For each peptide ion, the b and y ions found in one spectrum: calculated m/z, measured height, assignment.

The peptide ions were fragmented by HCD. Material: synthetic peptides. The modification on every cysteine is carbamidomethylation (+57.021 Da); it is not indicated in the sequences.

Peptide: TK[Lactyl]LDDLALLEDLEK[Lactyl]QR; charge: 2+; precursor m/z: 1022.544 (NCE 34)
175.119 100 y1
302.171 86 b2
303.178 17 y2
415.255 29 b3
503.294 31 y3
530.282 12 b4
632.336 18 y4
645.309 12 b5
745.420 53 y5
829.430 9 b7
860.447 34 y6
989.490 68 y7
1102.574 72 y8
1215.658 67 y9
1286.695 67 y10
1399.779 29 y11
1514.806 12 y12
1629.833 28 y13
1742.917 28 y14

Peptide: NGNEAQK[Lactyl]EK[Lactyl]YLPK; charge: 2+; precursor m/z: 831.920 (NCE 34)
147.113 16 y1
172.072 18 b2
244.166 100 y2
286.115 18 b3
357.250 22 y3
415.157 13 b4
486.194 4 b5
520.313 16 y4
525.297 2 y7++
572.267 2 b9++
614.253 3 b6
720.429 16 y5
814.369 2 b7
849.472 20 y6
1049.588 26 y7
1143.528 3 b9
1177.646 11 y8
1248.683 18 y9
1377.726 8 y10

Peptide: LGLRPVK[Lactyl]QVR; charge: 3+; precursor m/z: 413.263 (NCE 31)
171.113 5 b2
175.119 6 y1
220.653 1 b4++
269.179 1 b5++
274.187 1 y2
284.197 1 b3
301.685 1 y4++
399.745 2 y6++
402.246 4 y3
418.771 1 b7++
440.298 1 b4
477.796 4 y7++
534.338 19 y8++
562.849 100 y9++
602.362 2 y4
636.419 1 b6
701.430 1 y5
798.483 5 y6
836.535 1 b7
964.594 1 b8

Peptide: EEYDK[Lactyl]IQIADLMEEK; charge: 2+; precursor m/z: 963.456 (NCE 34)
147.113 26 y1
259.092 65 b2
276.155 36 y2
405.198 32 y3
422.156 7 b3
536.238 55 y4
537.183 8 b4
649.323 68 y5
737.299 24 b5
764.349 51 y6
835.387 100 y7
850.383 9 b6
948.471 61 y8
1076.529 92 y9
1091.526 7 b8
1189.613 82 y10
1389.729 18 y11
1504.756 18 y12
1667.820 11 y13

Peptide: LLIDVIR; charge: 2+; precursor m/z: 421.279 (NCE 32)
175.119 16 y1
227.175 24 b2
288.203 4 y2
308.195 3 y5++
387.271 22 y3
455.286 1 b4
502.298 32 y4
615.382 100 y5
667.439 1 b6
728.466 17 y6